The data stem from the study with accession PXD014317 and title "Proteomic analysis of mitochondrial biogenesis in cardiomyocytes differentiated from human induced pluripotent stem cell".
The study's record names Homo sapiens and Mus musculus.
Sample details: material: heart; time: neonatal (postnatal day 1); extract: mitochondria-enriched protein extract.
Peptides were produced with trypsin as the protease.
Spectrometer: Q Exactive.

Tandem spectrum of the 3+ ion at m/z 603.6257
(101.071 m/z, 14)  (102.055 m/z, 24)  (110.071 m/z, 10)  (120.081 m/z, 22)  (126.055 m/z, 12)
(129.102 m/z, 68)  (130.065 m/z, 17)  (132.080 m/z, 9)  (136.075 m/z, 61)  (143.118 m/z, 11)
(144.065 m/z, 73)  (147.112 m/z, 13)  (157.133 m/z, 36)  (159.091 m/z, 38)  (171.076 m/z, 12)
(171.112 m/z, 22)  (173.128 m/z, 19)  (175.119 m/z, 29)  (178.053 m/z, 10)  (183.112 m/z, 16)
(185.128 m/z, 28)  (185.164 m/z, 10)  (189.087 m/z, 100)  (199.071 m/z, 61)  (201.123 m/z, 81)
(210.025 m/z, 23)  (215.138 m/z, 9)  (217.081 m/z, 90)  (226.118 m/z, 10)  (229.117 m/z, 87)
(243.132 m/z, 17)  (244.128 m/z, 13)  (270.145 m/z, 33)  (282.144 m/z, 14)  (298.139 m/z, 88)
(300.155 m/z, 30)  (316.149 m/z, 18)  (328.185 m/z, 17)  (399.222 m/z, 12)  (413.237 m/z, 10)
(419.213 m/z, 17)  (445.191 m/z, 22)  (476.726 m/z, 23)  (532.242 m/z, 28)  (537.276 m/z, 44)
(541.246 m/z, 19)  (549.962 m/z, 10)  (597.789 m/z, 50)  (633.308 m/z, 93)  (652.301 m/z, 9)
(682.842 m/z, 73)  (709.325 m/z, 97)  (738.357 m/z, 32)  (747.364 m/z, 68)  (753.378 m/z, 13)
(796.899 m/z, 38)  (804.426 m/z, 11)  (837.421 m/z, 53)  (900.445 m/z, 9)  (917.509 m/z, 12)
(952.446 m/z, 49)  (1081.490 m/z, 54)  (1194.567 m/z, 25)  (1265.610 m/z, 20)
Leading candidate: DTVEVALEDKGDNTFR
Assignment confidence: 0.99
Not ruled out: -
Chemical formula: C76H121N21O30; Calculated monoisotopic mass: 1807.8588 Da; Precursor error: -2.0 ppm; Intensity explained: 78%; Protein: Filamin-C (Flnc, Q8VHX6); Location: 423-438; Order not fixed by the main ion series: D1-T2, N13-F15
Ion assignments:
189.087	a2
709.325	y6
633.308	y11 2+
217.081	b2
298.139	b3-H2O
229.117	int VE
201.123	int TV
682.842	y12 2+
747.364	y13 2+
199.071	b2-H2O
1081.490	y9
837.421	y7
597.789	y10 2+
952.446	y8
537.276	y4
796.899	y14 2+
157.133	int AL-CO
738.357	y13-H2O 2+
300.155	int EVA
175.119	y1
185.128	int AL
532.242	y9-H2O 2+
1194.567	y10
102.055	imm E
476.726	y8 2+
171.112	int VA
120.081	imm F
445.191	b4
1265.610	y11
541.246	y9 2+
173.128	int TV-CO
316.149	b3
328.185	int VEV
243.132	int LE
419.213	y7 2+
183.112	int TV-H2O
282.144	int EVA-H2O
244.128	int DK
399.222	int VEVA
143.118	int VA-CO
413.237	int EVAL
652.301	y5
215.138	int LE-CO